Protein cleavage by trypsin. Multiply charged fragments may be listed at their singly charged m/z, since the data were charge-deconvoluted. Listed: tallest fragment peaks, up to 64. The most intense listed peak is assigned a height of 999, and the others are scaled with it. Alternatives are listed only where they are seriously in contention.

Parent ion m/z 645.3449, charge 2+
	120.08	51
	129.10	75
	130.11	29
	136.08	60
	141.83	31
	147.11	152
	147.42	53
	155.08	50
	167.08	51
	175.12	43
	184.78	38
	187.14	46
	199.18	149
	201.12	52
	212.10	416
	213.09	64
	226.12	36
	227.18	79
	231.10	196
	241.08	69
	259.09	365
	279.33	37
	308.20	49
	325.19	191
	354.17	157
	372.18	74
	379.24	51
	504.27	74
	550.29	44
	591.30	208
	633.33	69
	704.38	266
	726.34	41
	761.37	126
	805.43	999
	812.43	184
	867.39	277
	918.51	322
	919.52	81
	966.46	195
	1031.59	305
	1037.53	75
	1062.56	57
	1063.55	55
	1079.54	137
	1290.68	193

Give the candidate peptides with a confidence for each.
EELLTLSDLEK
Confidence in the match: very strong, 99%

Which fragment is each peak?
147.11 y1 | 504.27 y4 | 591.30 y5 | 704.38 y6 | 805.43 y7 | 918.51 y8 | 1031.59 y9 | 259.09 b2 | 372.18 b3 | 129.10 y1-H2O | 241.08 b2-H2O | 354.17 b3-H2O | 231.10 a2 | 199.18 internal-LL-CO | 201.12 internal-LS | 227.18 internal-LL

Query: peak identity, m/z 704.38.
You are looking at y6 at m/z 704.38, which corresponds to the last 6 residues (LSDLEK), charge 1+.

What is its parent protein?
Intraflagellar transport protein 74 homolog (LOC113501819, A0A7E5WFG9, Trichoplusia ni), residues 484 to 494.